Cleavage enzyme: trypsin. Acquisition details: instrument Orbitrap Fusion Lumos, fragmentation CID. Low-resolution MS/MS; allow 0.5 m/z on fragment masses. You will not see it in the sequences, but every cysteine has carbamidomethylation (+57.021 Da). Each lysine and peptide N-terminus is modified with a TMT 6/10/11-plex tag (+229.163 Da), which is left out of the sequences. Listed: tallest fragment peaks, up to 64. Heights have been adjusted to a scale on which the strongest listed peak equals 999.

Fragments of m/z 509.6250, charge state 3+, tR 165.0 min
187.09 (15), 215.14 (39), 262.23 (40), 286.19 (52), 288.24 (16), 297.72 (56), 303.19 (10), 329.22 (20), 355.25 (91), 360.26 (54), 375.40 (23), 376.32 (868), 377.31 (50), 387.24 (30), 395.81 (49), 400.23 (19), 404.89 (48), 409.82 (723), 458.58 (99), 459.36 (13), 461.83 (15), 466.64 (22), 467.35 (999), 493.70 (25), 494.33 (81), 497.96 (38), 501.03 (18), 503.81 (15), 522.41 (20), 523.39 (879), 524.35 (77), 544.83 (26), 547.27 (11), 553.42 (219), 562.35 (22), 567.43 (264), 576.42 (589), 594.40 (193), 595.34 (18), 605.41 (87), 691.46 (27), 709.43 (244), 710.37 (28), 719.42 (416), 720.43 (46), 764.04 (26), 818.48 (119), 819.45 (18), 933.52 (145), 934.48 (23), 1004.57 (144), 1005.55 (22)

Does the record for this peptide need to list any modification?
Negative.

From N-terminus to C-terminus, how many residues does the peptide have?
Peptide length = 9 residues.

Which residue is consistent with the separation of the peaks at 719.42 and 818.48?
Spacing 99.06 -> valine (V), residue mass 99.07.

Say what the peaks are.
376.32: y1
523.39: y2
262.23: y2++
594.40: y3
297.72: y3++
709.43: y4
355.25: y4++
404.89: y5++
605.41: b3
719.42: b4
360.26: b4++
818.48: b5
409.82: b5++
933.52: b6
467.35: b6++
1004.57: b7
395.81: y5-H2O++
567.43: b8-H2O++
576.42: b8++ or y3-H2O
377.31: y1 13C
524.35: y2 13C
595.34: y3 13C
710.37: y4 13C
720.43: b4 13C
819.45: b5 13C
934.48: b6 13C
1005.55: b7 13C

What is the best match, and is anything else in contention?
DLFNVDAFK
Probability correct: 0.99

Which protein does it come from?
Kinetochore protein NDC80 homolog (NDC80, O14777), residues 256 to 264.